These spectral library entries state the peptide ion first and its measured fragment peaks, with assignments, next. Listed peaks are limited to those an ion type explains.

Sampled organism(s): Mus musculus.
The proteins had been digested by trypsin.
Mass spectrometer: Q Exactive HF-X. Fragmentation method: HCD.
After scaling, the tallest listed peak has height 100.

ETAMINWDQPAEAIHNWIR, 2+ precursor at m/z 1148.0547
110.072 11 imm H
159.091 22 imm W
175.120 28 y1
213.087 11 b2-H2O
284.125 14 b3-H2O
288.204 8 y2
302.135 36 b3
405.181 8 a4
415.167 16 b4-H2O
433.177 38 b4
474.285 10 y3
518.268 8 a5
528.251 15 b5-H2O
529.243 11 int(INWD)
546.257 17 b5
588.329 26 y4
642.290 7 b6-H2O
643.270 9 b6-NH3
659.340 7 y11-NH3++
660.297 12 b6
725.385 52 y5
818.402 8 y13++
828.373 9 b7-H2O
829.367 11 b7-NH3
838.470 17 y6
846.384 10 b7
847.381 11 b7 isotope
875.429 19 y14++
909.510 27 y7
931.966 10 y15++
961.423 9 b8
997.490 15 y16++
1033.003 7 y17++
1038.543 16 y8
1109.585 11 y9
1139.062 30 p-H2O++
1139.545 54 p-NH3++
1206.640 100 y10
1317.674 15 y11-NH3
1334.699 37 y11
1431.708 19 y12-H2O
1449.714 34 y12
1635.798 12 y13
1749.835 17 y14
Posterior probability: 0.99